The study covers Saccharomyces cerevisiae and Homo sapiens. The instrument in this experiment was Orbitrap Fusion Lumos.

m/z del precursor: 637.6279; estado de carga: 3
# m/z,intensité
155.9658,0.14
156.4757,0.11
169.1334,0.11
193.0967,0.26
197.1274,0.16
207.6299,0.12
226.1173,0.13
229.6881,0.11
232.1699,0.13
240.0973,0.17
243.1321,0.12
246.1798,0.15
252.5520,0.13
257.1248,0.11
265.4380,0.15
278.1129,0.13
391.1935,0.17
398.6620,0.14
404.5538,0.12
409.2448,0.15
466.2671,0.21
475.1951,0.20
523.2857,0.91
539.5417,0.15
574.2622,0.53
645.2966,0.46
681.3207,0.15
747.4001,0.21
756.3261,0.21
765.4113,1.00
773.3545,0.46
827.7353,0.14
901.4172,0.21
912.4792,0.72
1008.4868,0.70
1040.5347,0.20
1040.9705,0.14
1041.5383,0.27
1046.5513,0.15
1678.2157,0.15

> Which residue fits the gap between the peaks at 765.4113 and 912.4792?
The difference is 147.0679, which corresponds to phenylalanine (F), residue mass 147.0684.

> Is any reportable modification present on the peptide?
Yes. Modification list: phosphorylation on S4.

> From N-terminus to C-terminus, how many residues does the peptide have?
Length: 17 residues.

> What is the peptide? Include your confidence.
{"GYGS(+79.97)QVAQQFEIGGYVK": "99%"}

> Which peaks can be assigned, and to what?
193.0967: a2+; 243.1321: int(EI); 246.1798: y2+; 257.1248: int(QQ); 278.1129: b3+; 391.1935: int(IGGY); 409.2448: y3+; 466.2671: y4+; 475.1951: b5-H3PO4+; 523.2857: y5+; 574.2622: b6-H3PO4+; 645.2966: b7-H3PO4+; 747.4001: y7-H2O+; 765.4113: y7+; 773.3545: b8-H3PO4+; 901.4172: b9-H3PO4+; 912.4792: y8+; 1040.5347: y9+

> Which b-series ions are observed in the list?
b3.

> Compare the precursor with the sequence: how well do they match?
The theoretical value, m/z 637.6277, yields a relative error of +0.4 ppm.